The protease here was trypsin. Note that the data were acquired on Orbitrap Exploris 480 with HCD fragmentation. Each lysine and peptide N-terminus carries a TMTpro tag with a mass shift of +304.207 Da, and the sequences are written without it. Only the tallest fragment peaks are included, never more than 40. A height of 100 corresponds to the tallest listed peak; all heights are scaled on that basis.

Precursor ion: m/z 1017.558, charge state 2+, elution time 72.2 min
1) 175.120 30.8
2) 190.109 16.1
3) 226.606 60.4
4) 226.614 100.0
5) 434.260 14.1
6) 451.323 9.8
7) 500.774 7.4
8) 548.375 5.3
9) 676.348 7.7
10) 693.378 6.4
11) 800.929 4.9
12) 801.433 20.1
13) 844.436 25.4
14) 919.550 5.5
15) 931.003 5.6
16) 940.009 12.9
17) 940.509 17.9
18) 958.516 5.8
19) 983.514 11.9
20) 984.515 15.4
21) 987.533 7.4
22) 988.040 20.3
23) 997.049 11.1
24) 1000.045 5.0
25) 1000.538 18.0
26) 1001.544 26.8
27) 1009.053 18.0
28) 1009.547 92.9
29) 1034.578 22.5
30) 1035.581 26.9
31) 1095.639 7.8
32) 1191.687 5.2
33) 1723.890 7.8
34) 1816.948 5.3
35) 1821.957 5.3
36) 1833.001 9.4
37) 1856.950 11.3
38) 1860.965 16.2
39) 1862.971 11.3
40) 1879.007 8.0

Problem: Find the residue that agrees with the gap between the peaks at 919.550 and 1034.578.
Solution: The gap equals 115.028 and corresponds to aspartate (D), which has a residue mass of 115.027.

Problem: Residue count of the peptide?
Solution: It contains 15 residues.

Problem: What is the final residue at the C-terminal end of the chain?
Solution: Arginine (R)

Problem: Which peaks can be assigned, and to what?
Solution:
175.120: y1 +R
676.348: y5
844.436: y7 +PA
1000.538: y8 +R
500.774: y8 2+
800.929: y14 2+
434.260: b1 +E
693.378: b4 +AST
919.550: b6 +LI
1034.578: b7 +D
983.514: y8-NH3
1009.053: parent-NH3 2+
1035.581: b7 iso1

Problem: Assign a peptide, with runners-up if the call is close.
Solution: EASTLIDRPAPQFER (firm)

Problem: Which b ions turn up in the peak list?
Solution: b1, b4, b6 and b7.